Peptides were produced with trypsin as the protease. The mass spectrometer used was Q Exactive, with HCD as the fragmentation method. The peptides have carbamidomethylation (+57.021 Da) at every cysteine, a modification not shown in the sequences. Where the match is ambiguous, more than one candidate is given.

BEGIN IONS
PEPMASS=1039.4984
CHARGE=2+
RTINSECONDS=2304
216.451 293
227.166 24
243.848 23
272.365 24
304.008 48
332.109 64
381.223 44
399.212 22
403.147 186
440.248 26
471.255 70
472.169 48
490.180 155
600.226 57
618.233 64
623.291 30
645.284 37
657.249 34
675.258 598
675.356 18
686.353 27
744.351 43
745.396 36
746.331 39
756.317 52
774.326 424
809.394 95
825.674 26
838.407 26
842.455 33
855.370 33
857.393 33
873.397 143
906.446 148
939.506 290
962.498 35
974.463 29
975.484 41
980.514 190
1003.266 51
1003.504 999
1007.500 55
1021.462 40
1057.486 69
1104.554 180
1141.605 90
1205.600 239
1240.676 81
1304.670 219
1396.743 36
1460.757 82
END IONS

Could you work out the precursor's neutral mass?
Take the m/z, subtract 1.00728, multiply what remains by 2, and you get 2076.982 Da.

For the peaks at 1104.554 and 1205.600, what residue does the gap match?
Taking the difference yields 101.046, in agreement with threonine (T), residue mass 101.048.

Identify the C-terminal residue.
Lysine, written K.

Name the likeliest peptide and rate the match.
[+42.0106]-SSDASQGVVTTPPPPSM[+15.9949]PHK
Conf.: near certain

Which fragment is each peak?
b(3) (332.109), y(3) (381.223), b(4) (403.147), b(5)-H2O (472.169), b(5) (490.180), b(6)-H2O (600.226), b(6) (618.233), b(7)-H2O (657.249), b(7) (675.258), y(7)-CH4SO (745.396), a(8) (746.331), b(8)-H2O (756.317), b(8) (774.326), y(7) (809.394), y(8)-CH4SO (842.455), b(9) (873.397), y(8) (906.446), y(9)-CH4SO (939.506), y(9) (1003.504), p-CH4SO(2+) (1007.500), b(11)-H2O (1057.486), y(10) (1104.554), y(11)-CH4SO (1141.605), y(11) (1205.600), y(12)-CH4SO (1240.676), y(12) (1304.670), y(14) (1460.757)